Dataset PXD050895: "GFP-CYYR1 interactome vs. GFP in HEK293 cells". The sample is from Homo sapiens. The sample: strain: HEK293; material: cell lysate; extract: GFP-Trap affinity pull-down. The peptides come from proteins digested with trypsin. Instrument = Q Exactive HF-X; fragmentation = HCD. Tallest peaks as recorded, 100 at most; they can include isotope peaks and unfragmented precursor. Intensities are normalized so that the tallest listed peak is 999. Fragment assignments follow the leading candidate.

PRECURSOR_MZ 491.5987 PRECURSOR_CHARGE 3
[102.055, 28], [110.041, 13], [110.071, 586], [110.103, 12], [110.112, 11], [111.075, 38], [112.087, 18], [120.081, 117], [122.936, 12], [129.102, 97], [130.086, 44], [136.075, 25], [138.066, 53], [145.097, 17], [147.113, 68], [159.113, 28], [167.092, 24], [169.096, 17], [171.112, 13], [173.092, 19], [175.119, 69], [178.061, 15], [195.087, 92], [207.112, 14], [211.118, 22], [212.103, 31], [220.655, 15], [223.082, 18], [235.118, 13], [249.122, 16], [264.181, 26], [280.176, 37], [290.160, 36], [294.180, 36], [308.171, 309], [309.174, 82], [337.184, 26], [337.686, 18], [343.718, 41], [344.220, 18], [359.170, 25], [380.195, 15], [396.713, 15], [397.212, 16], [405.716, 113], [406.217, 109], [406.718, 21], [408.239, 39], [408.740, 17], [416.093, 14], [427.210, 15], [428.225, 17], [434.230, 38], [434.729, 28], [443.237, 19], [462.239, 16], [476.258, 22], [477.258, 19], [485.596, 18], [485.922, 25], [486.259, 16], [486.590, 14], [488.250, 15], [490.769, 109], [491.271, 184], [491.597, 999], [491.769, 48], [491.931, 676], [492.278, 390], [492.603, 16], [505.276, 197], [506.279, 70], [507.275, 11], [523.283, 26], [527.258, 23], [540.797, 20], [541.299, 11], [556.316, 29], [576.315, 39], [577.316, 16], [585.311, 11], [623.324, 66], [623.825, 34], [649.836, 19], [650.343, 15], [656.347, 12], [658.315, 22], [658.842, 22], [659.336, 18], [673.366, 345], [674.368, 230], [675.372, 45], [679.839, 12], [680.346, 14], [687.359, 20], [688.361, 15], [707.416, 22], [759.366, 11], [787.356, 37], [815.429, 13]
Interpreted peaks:
precursor+++: 491.597
precursor+++ 13C: 491.931
y1: 175.119
y10++: 623.324
y5++: 343.718
b10-H2O++: 576.315
y6++: 408.239
b7: 787.356
y10++ 13C: 623.825
y4-NH3: 556.316
imm E: 102.055
y8++: 523.283
precursor-NH3+++: 485.922
b2-NH3: 211.118
b6: 658.315
y3-NH3: 443.237
b11++: 649.836
y5++ 13C: 344.220
imm R-NH3: 112.087
precursor-H2O+++: 485.596
y6++ 13C: 408.740
b4: 428.225
precursor-NH3+++ 13C: 486.259
b11++ 13C: 650.343
precursor-NH3+++ 13C2: 486.590
a7: 759.366
b10++: 585.311
Candidate peptides: {"ARAETEELIRER": 0.90}
Modifications: none
Formula: C60H105N21O22
Error: -0.0 ppm
Matched intensity: 35%
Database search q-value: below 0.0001
Protein's organism: Homo sapiens
Order taken from the database: A1-R2, A3-E4, T5-E6, L8-R10
Looks chimeric with: IGHPAPNFK, 2+, precursor 490.77. Ions: y1 147.113, b2 171.112, y2 294.180, b3 308.171, b5 476.258, y4 505.276, y6 673.366, b7 687.359